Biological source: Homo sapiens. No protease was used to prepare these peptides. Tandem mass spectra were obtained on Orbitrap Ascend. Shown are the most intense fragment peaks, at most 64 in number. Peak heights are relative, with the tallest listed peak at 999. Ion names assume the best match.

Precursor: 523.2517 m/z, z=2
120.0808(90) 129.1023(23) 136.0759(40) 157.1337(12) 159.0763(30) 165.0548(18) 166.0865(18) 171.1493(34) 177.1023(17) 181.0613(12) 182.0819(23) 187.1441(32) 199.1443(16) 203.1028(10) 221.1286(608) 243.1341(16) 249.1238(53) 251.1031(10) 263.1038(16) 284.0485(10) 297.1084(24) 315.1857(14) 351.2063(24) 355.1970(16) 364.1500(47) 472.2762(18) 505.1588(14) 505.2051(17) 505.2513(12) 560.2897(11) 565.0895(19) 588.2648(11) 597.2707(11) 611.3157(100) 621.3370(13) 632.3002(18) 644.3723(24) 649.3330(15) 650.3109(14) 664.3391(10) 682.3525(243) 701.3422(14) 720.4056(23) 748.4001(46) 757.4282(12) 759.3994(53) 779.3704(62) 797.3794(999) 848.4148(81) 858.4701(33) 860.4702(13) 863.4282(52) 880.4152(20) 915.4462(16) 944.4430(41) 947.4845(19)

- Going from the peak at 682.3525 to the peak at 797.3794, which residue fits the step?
  Taking the difference yields 115.0269, in agreement with aspartate (D), residue mass 115.0269.

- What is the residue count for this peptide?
  9 residues.

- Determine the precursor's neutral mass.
  Neutral mass: 1044.489 Da; formula: (m/z − 1.00728) × 2.

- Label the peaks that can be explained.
  166.0865 = y1, 611.3157 = y5, 682.3525 = y6, 797.3794 = y7, 944.4430 = y8, 249.1238 = b2, 364.1500 = b3, 779.3704 = b7, 880.4152 = b8, 664.3391 = y6-H2O, 221.1286 = a2, 159.0763 = int AS, 203.1028 = int TT, 263.1038 = int FD, 120.0808 = imm(F)

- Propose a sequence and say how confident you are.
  {"TFDASRTTF": "near certain"}